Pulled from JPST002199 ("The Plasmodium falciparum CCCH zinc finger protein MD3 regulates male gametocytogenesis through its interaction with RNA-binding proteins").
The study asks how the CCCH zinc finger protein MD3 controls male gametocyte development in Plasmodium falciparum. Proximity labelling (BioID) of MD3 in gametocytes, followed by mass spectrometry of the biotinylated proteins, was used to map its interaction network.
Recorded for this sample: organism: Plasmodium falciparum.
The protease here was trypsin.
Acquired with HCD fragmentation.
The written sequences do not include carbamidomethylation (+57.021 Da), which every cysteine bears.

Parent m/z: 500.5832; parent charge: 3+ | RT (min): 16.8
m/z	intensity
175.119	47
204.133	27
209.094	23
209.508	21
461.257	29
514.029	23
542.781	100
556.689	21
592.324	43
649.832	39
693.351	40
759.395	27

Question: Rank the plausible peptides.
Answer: NSDVYRPINEHR
Assignment confidence: 99%
Other possibilities: nothing close

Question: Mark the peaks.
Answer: 175.119 y1, 461.257 y7++, 542.781 y8++, 592.324 y9++, 649.832 y10++, 693.351 y11++

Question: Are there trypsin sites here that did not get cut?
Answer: None were missed.

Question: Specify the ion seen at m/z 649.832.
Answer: The peak at m/z 649.832 comes from y10++, that is, the last 10 residues (DVYRPINEHR), charge 2+.

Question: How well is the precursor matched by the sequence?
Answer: Calc. m/z 500.5832, error +0.1 ppm.

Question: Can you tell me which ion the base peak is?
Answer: The peak at m/z 542.781 is y8++: the last 8 residues (YRPINEHR), charge 2+.